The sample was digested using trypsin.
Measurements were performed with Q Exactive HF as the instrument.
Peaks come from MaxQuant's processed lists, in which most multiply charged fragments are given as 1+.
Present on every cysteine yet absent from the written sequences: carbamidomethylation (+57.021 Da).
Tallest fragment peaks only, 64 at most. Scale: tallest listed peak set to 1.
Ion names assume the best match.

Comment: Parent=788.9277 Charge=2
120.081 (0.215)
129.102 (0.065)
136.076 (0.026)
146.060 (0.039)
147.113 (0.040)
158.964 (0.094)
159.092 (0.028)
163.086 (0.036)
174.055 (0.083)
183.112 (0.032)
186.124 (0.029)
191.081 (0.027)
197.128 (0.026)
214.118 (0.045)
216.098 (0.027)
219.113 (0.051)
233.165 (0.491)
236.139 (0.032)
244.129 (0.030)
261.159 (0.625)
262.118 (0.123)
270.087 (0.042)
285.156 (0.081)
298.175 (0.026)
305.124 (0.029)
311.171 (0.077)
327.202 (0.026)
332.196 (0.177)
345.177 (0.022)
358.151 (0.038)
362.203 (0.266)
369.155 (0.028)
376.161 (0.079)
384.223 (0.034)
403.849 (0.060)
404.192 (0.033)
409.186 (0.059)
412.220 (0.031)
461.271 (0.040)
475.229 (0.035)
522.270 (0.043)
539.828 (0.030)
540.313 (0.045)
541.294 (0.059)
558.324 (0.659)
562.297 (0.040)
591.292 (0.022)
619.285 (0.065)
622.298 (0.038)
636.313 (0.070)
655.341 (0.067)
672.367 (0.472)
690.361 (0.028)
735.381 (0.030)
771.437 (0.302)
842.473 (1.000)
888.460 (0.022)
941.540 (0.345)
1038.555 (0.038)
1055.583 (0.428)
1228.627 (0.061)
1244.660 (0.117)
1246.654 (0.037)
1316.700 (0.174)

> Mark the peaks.
120.081 F immonium; 129.102 y1-H2O; 147.113 y1; 159.092 W immonium; 186.124 NV-CO internal; 197.128 PV internal; 214.118 NV internal; 216.098 TN internal; 219.113 FA internal; 233.165 a2; 244.129 y2-NH3; 261.159 b2; 262.118 AW(kyn) internal; 285.156 NVA internal; 298.175 PVT internal; 305.124 W(kyn)N internal; 311.171 VNP internal; 332.196 b3; 345.177 y3-NH3; 362.203 y3; 376.161 AW(kyn)N internal; 384.223 NVAV internal; 404.192 W(kyn)NV internal; 409.186 FAW(kyn) internal; 412.220 NPVT internal; 461.271 y4; 475.229 AW(kyn)NV internal; 522.270 b4; 540.313 y5-H2O; 541.294 y5-NH3; 558.324 y5; 619.285 b5-NH3; 636.313 b5; 655.341 y6-NH3; 672.367 y6; 735.381 b6; 771.437 y7; 842.473 y8; 888.460 b8-NH3; 941.540 y9; 1038.555 y10-NH3; 1055.583 y10; 1228.627 y11-NH3; 1316.700 b12

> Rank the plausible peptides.
LFAW(kyn)NVAVNPVTNK
Assignment confidence: 90%

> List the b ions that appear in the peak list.
b2, b3, b4, b5, b6 and b12.